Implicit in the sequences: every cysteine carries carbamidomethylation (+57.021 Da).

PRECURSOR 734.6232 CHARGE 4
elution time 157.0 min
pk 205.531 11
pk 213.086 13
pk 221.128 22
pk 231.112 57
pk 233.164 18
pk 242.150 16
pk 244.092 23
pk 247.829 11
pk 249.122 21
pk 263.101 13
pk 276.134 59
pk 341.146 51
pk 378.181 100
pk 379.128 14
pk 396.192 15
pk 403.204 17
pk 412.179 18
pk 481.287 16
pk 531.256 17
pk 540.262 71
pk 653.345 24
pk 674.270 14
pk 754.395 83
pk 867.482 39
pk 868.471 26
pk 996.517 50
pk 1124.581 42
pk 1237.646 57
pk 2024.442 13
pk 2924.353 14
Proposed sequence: FTFIPDQAFDQLFQLQEITLHNNR
Confidence in the match: strong, 90%
Modifications: none | Elemental formula: C135H199N35O39 | Monoisotopic mass: 2934.4664 Da | Share of listed intensity explained: 86% | Backbone bonds with an ion: 10 of 23 | Protein match: LRRNT domain-containing protein (OMG, A0ABI7Z744) | Measured neutral mass: 2934.464 Da
Fragment annotation: {"y3": 403.204, "y4": 540.262, "y5": 653.345, "y6": 754.395, "y7": 867.482, "y8": 996.517, "y9": 1124.581, "y10": 1237.646, "b2": 249.122, "b3": 396.192, "y14-18^2": 868.471, "b2-18": 231.112, "b3-18": 378.181, "a2": 221.128, "internal PD": 213.086, "internal QL": 242.150, "internal DQ": 244.092, "internal FD": 263.101, "internal FQ": 276.134, "internal PDQ": 341.146, "internal PDQA": 412.179}

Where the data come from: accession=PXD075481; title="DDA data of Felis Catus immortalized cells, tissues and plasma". The sample analysed here came from Felis catus. Conditions of this sample: material: brain tissue; health: healthy. The digest was prepared with trypsin. The spectra come from Q Exactive HF, and fragmentation was by HCD.